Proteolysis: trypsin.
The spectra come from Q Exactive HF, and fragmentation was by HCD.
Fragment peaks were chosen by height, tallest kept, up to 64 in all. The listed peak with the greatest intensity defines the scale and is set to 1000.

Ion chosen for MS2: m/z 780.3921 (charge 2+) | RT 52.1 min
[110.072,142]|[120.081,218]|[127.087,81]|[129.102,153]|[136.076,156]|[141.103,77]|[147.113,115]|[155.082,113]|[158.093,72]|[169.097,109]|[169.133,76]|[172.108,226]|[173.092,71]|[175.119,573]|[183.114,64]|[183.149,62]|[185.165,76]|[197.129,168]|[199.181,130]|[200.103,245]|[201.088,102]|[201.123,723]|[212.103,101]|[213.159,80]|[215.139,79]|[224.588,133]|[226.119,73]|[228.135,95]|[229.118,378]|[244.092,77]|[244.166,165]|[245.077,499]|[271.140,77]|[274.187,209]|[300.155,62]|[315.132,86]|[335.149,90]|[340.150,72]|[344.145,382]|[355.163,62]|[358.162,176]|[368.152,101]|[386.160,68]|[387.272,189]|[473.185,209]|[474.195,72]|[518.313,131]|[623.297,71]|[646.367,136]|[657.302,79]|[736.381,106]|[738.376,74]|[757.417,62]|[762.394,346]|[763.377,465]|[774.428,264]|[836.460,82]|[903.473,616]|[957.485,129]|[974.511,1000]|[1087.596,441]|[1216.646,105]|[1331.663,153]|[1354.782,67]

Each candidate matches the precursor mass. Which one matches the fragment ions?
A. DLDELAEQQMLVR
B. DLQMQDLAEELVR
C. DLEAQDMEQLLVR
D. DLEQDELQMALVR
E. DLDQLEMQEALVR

The peptide is DLDELAEQQMLVR (A). Count the b and y ions that match: 15 for A, 5 for B, 6 for C, 6 for D and 7 for E.

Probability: 0.99
Assignments:
974.511 → y8
201.123 → a2
903.473 → y7
175.119 → y1
245.077 → int(DE)
1087.596 → y9
344.145 → b3
229.118 → b2
774.428 → y6
274.187 → y2
473.185 → b4
387.272 → y3
358.162 → int(LDE)
1331.663 → y11
646.367 → y5
518.313 → y4
957.485 → y8-NH3
1216.646 → y10
201.088 → int(AE)
213.159 → int(LV)
657.302 → b6
185.165 → int(LV-CO)
158.093 → y1-NH3
340.150 → int(LDE-H2O)
173.092 → int(AE-CO)